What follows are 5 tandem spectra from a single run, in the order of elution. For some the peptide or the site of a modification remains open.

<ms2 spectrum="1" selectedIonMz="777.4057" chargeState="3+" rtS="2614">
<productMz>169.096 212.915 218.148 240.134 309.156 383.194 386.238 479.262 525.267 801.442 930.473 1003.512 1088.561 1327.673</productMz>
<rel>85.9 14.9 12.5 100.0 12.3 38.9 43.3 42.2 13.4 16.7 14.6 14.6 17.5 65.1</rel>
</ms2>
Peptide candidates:
* PAAPAAPVADAAPAASAEASEKPAAK - fairly high, 90%
Bond coverage: 9 of 25
Peak identities: {"169.10": "b2", "218.15": "y2", "240.13": "b3", "386.24": "y4", "479.26": "b6", "525.27": "int(PVADAA)", "801.44": "y8", "930.47": "y9", "1003.51": "b12", "1088.56": "y11", "1327.67": "y14"}

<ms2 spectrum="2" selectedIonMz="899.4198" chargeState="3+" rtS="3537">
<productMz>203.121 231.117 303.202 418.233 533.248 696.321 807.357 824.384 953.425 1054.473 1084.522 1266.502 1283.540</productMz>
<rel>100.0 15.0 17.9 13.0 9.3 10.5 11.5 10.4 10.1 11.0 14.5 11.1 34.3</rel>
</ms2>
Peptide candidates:
* MVGQLQKGEEVDVNDTEQYDN(deam)GVK - fairly high, 90%
Bond coverage: 9 of 23
Peak identities: {"203.12": "a2", "231.12": "b2", "303.20": "y3", "418.23": "y4", "533.25": "y5", "696.32": "y6", "807.36": "y7-NH3", "824.38": "y7", "953.43": "y8", "1054.47": "y9", "1266.50": "y11-NH3", "1283.54": "y11"}

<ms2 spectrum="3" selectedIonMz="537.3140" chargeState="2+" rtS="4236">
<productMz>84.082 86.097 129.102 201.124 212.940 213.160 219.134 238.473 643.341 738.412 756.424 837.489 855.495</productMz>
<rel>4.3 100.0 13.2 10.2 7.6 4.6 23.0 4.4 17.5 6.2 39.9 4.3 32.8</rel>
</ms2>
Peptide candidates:
* KQTN(deam)GLLVLS - medium, 80%
Peak identities: {"84.08": "K-NH3 immonium", "86.10": "L/I immonium", "201.12": "y2-H2O", "213.16": "int(LV)", "219.13": "y2", "643.34": "b6", "738.41": "b7-H2O", "756.42": "b7", "837.49": "b8-H2O", "855.50": "b8"}

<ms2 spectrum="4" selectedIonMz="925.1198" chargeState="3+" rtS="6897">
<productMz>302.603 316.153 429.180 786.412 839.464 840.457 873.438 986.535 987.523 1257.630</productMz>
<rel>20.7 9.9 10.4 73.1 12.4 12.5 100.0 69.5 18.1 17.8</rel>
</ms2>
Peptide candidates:
* M(ox)DSILTSTYGSETLDGVLSPNDTLAR isolated at M+1 - low, 60%
Peak identities: {"786.41": "y7", "873.44": "y8", "986.54": "y9", "1257.63": "y12"}

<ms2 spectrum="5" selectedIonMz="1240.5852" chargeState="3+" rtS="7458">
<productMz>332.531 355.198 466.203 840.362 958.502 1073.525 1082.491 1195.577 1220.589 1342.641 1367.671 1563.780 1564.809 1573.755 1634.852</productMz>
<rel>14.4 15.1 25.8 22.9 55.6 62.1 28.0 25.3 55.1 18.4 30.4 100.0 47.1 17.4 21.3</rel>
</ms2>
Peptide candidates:
* AGHEAPYNIELFSGSPDDANAPVFFN(deam)GAMDVLQPK - fairly high, 90%
Bond coverage: 12 of 34
Peak identities: {"355.20": "y3-NH3", "466.20": "b5", "840.36": "b8", "958.50": "y9", "1073.53": "y10", "1082.49": "b10", "1195.58": "b11", "1220.59": "y11", "1342.64": "b12", "1367.67": "y12", "1563.78": "y14", "1573.76": "b15", "1634.85": "y15"}

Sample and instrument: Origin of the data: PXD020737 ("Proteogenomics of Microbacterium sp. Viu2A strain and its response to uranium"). Biological source: Microbacterium sp. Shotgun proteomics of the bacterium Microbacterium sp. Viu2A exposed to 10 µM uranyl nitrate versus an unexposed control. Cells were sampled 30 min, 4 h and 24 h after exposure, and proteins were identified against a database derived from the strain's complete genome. The sample: strain: Viu2A. Peptides were produced with trypsin as the protease. For these measurements the instrument was Q Exactive HF.